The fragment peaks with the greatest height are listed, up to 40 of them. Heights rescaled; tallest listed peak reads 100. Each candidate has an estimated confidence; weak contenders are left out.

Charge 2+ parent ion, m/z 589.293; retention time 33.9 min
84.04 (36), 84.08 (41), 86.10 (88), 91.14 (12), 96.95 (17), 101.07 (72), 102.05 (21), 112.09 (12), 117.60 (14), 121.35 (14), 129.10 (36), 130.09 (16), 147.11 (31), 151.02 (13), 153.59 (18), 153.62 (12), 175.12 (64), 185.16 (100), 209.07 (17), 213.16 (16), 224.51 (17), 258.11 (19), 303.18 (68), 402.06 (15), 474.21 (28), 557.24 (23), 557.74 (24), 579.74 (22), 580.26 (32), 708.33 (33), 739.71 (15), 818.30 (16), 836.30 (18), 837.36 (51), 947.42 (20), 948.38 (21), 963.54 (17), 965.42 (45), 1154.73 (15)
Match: VLQEQEFER
Probability correct: 99%
Modified residues: none | Molecular formula: C51H80N14O18 | Monoisotopic mass: 1176.5775 Da | Cleavages seen: 5 of 8 | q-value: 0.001 | Species: Nitrospira moscoviensis | Measured neutral mass: 1176.571 Da
Explained peaks:
ion	m/z
imm(E-H2O)	84.04
imm(L/I)	86.10
imm(Q)	101.07
imm(E)	102.05
imm(R-NH3)	112.09
y1	175.12
a2	185.16
b2	213.16
int. QE	258.11
y7-H2O++	474.21
y4	580.26
y5	708.33
y6	837.36
y7-H2O	947.42
y7-NH3	948.38
y7	965.42

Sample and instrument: The sample under study is from Nitrospira moscoviensis. The sample: run type: fraction series; strain: M-1; genome: NZ_CP011801.1; material: cells; medium: NOB mineral salts medium with nitrite; setting: membrane bioreactor, steady state; extract: soluble protein fraction, high pH reversed-phase fractionated; fraction: high pH fraction 1. Digestion protease: trypsin. Spectra were acquired on Q Exactive.